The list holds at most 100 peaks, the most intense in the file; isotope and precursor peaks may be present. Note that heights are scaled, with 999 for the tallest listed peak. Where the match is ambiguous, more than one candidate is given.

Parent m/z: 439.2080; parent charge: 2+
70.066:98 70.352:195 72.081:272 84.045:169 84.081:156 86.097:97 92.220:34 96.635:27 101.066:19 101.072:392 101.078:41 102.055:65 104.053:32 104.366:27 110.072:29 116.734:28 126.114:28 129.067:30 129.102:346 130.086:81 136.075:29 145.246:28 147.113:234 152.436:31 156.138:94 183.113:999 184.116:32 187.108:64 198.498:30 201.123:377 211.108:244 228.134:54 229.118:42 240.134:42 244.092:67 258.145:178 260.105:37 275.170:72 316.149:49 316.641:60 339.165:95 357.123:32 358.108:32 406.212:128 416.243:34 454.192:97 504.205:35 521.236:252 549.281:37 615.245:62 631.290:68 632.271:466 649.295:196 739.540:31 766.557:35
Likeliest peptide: EVQDMQK, 99%
Mods: none; Molecular formula: C35H60N10O14S; Calculated mass: 876.4011 Da; Share of listed intensity explained: 65%; Observed mass: 876.401 Da
Peak annotations: 72.081 -> imm V; 84.045 -> imm E-H2O; 84.081 -> imm K-NH3; 101.072 -> imm Q; 102.055 -> a1+; 104.053 -> imm M; 129.102 -> y1-H2O+; 130.086 -> y1-NH3+; 147.113 -> y1+; 201.123 -> a2+; 211.108 -> b2-H2O+; 228.134 -> internal VQ; 229.118 -> b2+; 244.092 -> internal QD; 258.145 -> y2-NH3+; 260.105 -> internal MQ; 275.170 -> y2+; 316.149 -> y5-H2O++; 316.641 -> y5-NH3++; 339.165 -> b3-H2O+; 406.212 -> y3+; 454.192 -> b4-H2O+; 504.205 -> y4-NH3+; 521.236 -> y4+; 631.290 -> y5-H2O+; 632.271 -> y5-NH3+; 649.295 -> y5+

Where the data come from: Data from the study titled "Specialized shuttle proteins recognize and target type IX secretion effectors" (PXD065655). Sampled organism(s): Flavobacterium johnsoniae. Recorded for this sample: strain: CJ1827 (streptomycin-resistant derivative of ATCC 17061); material: cell lysate; medium: Casitone Yeast Extract (CYE); extract: anti-GFP co-immunoprecipitation after DSSO cross-linking. Enzyme used for proteolysis: trypsin. Note that the instrument was Q Exactive Plus. Fragments with a clear isotope pattern were recalculated as singly charged ions.